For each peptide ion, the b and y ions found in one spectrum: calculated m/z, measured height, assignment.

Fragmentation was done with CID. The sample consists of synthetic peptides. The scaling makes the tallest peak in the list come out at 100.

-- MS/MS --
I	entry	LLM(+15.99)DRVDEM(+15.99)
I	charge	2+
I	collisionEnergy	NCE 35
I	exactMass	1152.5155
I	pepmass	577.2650
mz|Relative|annotation
927.355|100|y7
988.477|61|b8
859.434|58|b7
744.407|47|b6
780.319|34|y6
464.181|32|y7++
520.723|29|y8++
410.123|26|y3
227.175|19|b2
645.339|18|b5
295.096|16|y2
509.191|14|y4
494.742|10|b8++
665.292|10|y5
374.211|10|b3
489.238|8|b4
166.053|7|y1
1040.439|3|y8
430.221|3|b7++
323.173|1|b5++

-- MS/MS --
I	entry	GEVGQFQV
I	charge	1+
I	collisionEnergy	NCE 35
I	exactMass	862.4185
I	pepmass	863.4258
mz|Relative|annotation
746.347|100|b7
618.288|82|b6
677.362|76|y6
471.220|22|b5
578.293|21|y5
393.213|16|y3
521.272|5|y4
343.161|4|b4
286.140|4|b3
246.145|1|y2
806.404|1|y7

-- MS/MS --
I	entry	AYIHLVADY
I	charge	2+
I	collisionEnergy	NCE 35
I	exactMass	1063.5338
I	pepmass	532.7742
mz|Relative|annotation
883.467|100|b8
697.403|78|b6
768.440|61|b7
182.081|59|y1
297.108|42|y2
368.145|31|y3
442.237|31|b8++
830.441|15|y7
598.335|8|b5
235.108|6|b2
467.214|4|y4
717.357|4|y6
485.251|4|b4
580.298|3|y5
497.256|2|y8++
348.192|1|b3
349.205|1|b6++
384.724|1|b7++
415.724|1|y7++
993.504|1|y8
243.129|1|b4++
359.182|1|y6++

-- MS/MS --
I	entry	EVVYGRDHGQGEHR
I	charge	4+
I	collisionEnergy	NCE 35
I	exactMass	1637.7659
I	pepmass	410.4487
mz|Relative|annotation
437.869|100|y11+++
383.515|48|y10+++
470.892|43|y12+++
312.178|4|y2
312.474|4|y8+++
274.132|3|y7+++
342.165|3|y6++
498.242|1|y4
574.769|1|y10++
175.119|1|y1
410.694|1|y7++
364.508|1|y9+++
656.300|1|y11++
156.593|1|y2++
468.208|1|y8++
488.892|1|b13+++
683.322|1|y6
503.915|1|y13+++
441.220|1|y3
229.118|1|b2
249.625|1|y4++
626.300|1|y5
507.244|1|b9++
443.206|1|b12+++
478.733|1|b8++
209.438|1|y5+++
221.114|1|y3++
381.184|1|b10+++
546.258|1|y9++
410.203|1|b7++
599.784|1|b11++
338.498|1|b9+++
704.373|1|b6
571.273|1|b10++
548.271|1|b5
491.250|1|b4
328.187|1|b3
664.305|1|b12++
819.400|1|b7

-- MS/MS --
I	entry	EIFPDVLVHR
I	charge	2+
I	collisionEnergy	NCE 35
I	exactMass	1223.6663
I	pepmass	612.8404
mz|Relative|annotation
491.777|100|y8++
835.478|83|y7
418.243|56|y7++
524.330|19|y4
982.547|15|y8
312.178|13|y2
312.203|13|y5++
243.134|13|b2
175.119|13|y1
623.399|12|y5
411.246|11|y3
738.426|8|y6
548.319|7|y9++
1050.562|6|b9
390.202|6|b3
701.350|4|b6
487.255|4|b4
602.282|4|b5
913.503|3|b8
369.716|3|y6++
814.435|2|b7
1095.631|1|y9

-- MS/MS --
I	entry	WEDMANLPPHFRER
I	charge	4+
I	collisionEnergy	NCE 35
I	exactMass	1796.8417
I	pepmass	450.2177
mz|Relative|annotation
469.751|100|y7++
747.277|32|b6
313.503|26|y7+++
421.225|22|y6++
431.156|20|b3
526.293|19|y8++
583.315|16|y9++
389.212|9|y9+++
562.197|8|b4
494.914|8|y12+++
351.198|6|y8+++
633.234|6|b5
618.833|5|y10++
596.266|5|b10++
537.928|4|y13+++
316.129|3|b2
175.119|3|y1
304.162|2|y2
304.169|2|y4++
860.361|2|b7
607.331|2|y4
248.802|1|y5+++
456.572|1|y11+++
281.152|1|y6+++
203.115|1|y4+++
684.354|1|y11++
744.390|1|y5
806.388|1|y13++
812.372|1|b13++
938.495|1|y7
957.413|1|b8
1054.466|1|b9

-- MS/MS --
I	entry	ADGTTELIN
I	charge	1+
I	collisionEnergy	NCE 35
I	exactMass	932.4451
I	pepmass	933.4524
mz|Relative|annotation
801.399|100|b8
688.315|41|b7
747.388|8|y7
575.231|6|b6
589.319|2|y5
488.271|2|y4
690.367|1|y6
862.415|1|y8
359.229|1|y3
345.140|1|b4
446.188|1|b5